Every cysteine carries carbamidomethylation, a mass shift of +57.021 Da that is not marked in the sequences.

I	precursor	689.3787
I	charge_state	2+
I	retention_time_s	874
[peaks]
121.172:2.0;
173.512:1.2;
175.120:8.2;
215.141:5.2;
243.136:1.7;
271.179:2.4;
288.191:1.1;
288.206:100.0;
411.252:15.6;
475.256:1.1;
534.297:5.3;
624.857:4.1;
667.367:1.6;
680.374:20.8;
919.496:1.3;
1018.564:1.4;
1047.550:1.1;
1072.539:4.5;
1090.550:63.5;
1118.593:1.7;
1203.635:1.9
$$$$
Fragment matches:
175.120 → y(1) +R
288.206 → y(2) +L
411.252 → y(6) 2+
624.857 → y(10) 2+
243.136 → b(2) +EI
1090.550 → b(9)
1203.635 → b(10) +L
271.179 → y(2)-NH3
919.496 → y(7)-NH3
1047.550 → y(8)-NH3
1118.593 → y(9)-NH3
1072.539 → b(9)-H2O
215.141 → a(2)
680.374 → parent-H2O 2+
534.297 → int DFK[Trimethyl]T
Putative IDs: {"EIAQDFK[Trimethyl]TDLR": 0.85}
Mass error: +9.3 ppm; Matched intensity: 97%; Bonds covered: 5 of 10; Source protein: Histone H3 (HHT1, P61830); Residues: 74-84; Measured neutral mass: 1376.743 Da

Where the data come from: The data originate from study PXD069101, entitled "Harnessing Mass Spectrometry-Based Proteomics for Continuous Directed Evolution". The material is from Saccharomyces cerevisiae. Sample details: method: nano C18 LC, Orbitrap Fusion DDA, label-free. Proteolysis: trypsin. Method used for fragmentation: HCD.